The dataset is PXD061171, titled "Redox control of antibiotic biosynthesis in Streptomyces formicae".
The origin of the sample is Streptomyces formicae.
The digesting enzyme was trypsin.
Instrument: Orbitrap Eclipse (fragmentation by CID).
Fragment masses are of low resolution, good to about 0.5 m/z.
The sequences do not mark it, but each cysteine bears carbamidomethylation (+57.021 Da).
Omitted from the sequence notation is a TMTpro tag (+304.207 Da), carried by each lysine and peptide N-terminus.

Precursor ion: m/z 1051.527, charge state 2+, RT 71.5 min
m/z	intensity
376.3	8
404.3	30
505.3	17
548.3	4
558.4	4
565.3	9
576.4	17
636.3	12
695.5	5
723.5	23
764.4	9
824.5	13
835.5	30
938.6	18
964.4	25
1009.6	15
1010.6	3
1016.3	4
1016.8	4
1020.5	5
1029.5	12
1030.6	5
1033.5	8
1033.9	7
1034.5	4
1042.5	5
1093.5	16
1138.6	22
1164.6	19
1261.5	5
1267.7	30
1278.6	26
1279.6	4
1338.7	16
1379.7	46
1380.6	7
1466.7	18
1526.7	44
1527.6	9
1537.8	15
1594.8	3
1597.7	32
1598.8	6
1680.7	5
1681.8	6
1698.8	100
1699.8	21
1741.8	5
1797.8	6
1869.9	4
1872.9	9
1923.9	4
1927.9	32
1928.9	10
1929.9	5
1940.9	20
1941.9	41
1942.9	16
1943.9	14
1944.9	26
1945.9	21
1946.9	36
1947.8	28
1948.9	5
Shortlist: {"VTAFTNAEEAQAGFADR": "99%"}
PTMs: only the fixed ones | Molecular formula: C85[13C]7H141N23[15N]2O31 | Monoisotopic mass: 2101.0401 Da | Cleavages seen: 15 of 16 | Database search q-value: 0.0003 | Source protein: ThiJ/PfpI family protein (KY5_0470, A0A291Q1V6) | Location: 162-178 | Taxon: Streptomyces formicae | Neutral mass: 2101.039 Da
Fragment annotation:
376.3	8	a1
404.3	30	b1
505.3	17	b2
548.3	4	?
558.4	4	b3-18
565.3	9	y5
576.4	17	b3
636.3	12	y6
695.5	5	a4
723.5	23	b4
764.4	9	y7
824.5	13	b5
835.5	30	y8
938.6	18	b6
964.4	25	y9
1009.6	15	b7
1010.6	3	b7 M+1
1016.3	4	?
1016.8	4	?
1020.5	5	?
1029.5	12	?
1030.6	5	?
1033.5	8	?
1033.9	7	?
1034.5	4	?
1042.5	5	parent-18^2
1093.5	16	y10
1138.6	22	b8
1164.6	19	y11
1261.5	5	y12-17
1267.7	30	b9
1278.6	26	y12
1279.6	4	y12 M+1
1338.7	16	b10
1379.7	46	y13
1380.6	7	y13 M+1
1466.7	18	b11
1526.7	44	y14
1527.6	9	y14 M+1
1537.8	15	b12
1594.8	3	b13
1597.7	32	y15
1598.8	6	y15 M+1
1680.7	5	y16-18
1681.8	6	y16-17
1698.8	100	y16
1699.8	21	y16 M+1
1741.8	5	b14
1797.8	6	?
1869.9	4	?
1872.9	9	?
1923.9	4	?
1927.9	32	b16
1928.9	10	b16 M+1
1929.9	5	?
1940.9	20	?
1941.9	41	?
1942.9	16	?
1943.9	14	?
1944.9	26	?
1945.9	21	?
1946.9	36	?
1947.8	28	?
1948.9	5	?